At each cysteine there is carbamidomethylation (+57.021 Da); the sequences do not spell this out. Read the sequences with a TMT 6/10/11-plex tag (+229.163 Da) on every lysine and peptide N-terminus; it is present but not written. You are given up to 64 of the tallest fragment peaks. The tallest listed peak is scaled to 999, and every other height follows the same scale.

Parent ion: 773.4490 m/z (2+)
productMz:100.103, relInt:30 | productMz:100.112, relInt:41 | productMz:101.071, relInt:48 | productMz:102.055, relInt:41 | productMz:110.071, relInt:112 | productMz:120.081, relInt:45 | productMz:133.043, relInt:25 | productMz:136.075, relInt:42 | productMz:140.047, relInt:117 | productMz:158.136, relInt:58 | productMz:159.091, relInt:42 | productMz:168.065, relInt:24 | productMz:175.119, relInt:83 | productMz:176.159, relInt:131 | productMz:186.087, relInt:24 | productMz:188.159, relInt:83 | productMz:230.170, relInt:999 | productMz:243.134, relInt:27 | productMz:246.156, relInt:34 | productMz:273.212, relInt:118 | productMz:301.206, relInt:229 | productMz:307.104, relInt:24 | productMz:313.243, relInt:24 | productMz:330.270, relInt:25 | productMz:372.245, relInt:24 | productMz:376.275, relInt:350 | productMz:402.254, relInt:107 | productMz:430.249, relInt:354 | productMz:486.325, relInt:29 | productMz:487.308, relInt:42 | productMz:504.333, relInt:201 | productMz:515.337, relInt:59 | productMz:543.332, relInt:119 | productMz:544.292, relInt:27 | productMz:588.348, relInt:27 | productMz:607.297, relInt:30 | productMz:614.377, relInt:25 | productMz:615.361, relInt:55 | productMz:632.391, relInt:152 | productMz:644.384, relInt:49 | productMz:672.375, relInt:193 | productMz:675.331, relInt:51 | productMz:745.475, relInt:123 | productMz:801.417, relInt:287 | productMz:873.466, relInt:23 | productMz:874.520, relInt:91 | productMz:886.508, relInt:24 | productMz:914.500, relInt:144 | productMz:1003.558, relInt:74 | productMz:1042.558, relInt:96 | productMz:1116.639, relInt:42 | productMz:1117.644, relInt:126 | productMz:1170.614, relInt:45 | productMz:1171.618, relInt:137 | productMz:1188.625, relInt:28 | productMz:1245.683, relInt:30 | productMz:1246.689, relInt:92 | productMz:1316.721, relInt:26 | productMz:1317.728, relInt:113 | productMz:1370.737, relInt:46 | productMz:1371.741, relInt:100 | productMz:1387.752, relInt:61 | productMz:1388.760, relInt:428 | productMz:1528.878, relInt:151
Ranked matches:
- AELEELQQK (prob. 99%)
Calculated monoisotopic mass: 1544.8816 Da | Bond coverage: 8 of 8 | Protein match: Uncharacterized protein (NEMVEDRAFT_v1g242703, A7S410) | Measured neutral mass: 1544.883 Da | Stretches of unproven order: none
Marked peaks:
productMz:100.103, relInt:30, ion:? | productMz:100.112, relInt:41, ion:? | productMz:101.071, relInt:48, ion:imm Q | productMz:102.055, relInt:41, ion:imm E | productMz:110.071, relInt:112, ion:? | productMz:120.081, relInt:45, ion:? | productMz:133.043, relInt:25, ion:? | productMz:136.075, relInt:42, ion:? | productMz:140.047, relInt:117, ion:? | productMz:158.136, relInt:58, ion:? | productMz:159.091, relInt:42, ion:? | productMz:168.065, relInt:24, ion:? | productMz:175.119, relInt:83, ion:? | productMz:176.159, relInt:131, ion:? | productMz:186.087, relInt:24, ion:? | productMz:188.159, relInt:83, ion:? | productMz:230.170, relInt:999, ion:cleaved tag | productMz:243.134, relInt:27, ion:int(EL) | productMz:246.156, relInt:34, ion:? | productMz:273.212, relInt:118, ion:a1 | productMz:301.206, relInt:229, ion:b1 | productMz:307.104, relInt:24, ion:? | productMz:313.243, relInt:24, ion:? | productMz:330.270, relInt:25, ion:? | productMz:372.245, relInt:24, ion:? | productMz:376.275, relInt:350, ion:y1 | productMz:402.254, relInt:107, ion:a2 | productMz:430.249, relInt:354, ion:b2 | productMz:486.325, relInt:29, ion:y2-H2O | productMz:487.308, relInt:42, ion:y2-NH3 | productMz:504.333, relInt:201, ion:y2 | productMz:515.337, relInt:59, ion:a3 | productMz:543.332, relInt:119, ion:b3 | productMz:544.292, relInt:27, ion:? | productMz:588.348, relInt:27, ion:? | productMz:607.297, relInt:30, ion:? | productMz:614.377, relInt:25, ion:y3-H2O | productMz:615.361, relInt:55, ion:y3-NH3 | productMz:632.391, relInt:152, ion:y3 | productMz:644.384, relInt:49, ion:a4 | productMz:672.375, relInt:193, ion:b4 | productMz:675.331, relInt:51, ion:? | productMz:745.475, relInt:123, ion:y4 | productMz:801.417, relInt:287, ion:b5 | productMz:873.466, relInt:23, ion:? | productMz:874.520, relInt:91, ion:y5 | productMz:886.508, relInt:24, ion:a6 | productMz:914.500, relInt:144, ion:b6 | productMz:1003.558, relInt:74, ion:y6 | productMz:1042.558, relInt:96, ion:b7 | productMz:1116.639, relInt:42, ion:y7 | productMz:1117.644, relInt:126, ion:? | productMz:1170.614, relInt:45, ion:b8 | productMz:1171.618, relInt:137, ion:? | productMz:1188.625, relInt:28, ion:? | productMz:1245.683, relInt:30, ion:y8 | productMz:1246.689, relInt:92, ion:? | productMz:1316.721, relInt:26, ion:? | productMz:1317.728, relInt:113, ion:? | productMz:1370.737, relInt:46, ion:? | productMz:1371.741, relInt:100, ion:? | productMz:1387.752, relInt:61, ion:? | productMz:1388.760, relInt:428, ion:? | productMz:1528.878, relInt:151, ion:?

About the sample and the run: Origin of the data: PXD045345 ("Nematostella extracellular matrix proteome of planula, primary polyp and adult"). The biological material was derived from Nematostella vectensis. Sample details: material: decellularized mesoglea (extracellular matrix). Digestion: trypsin. MS instrument: Q Exactive.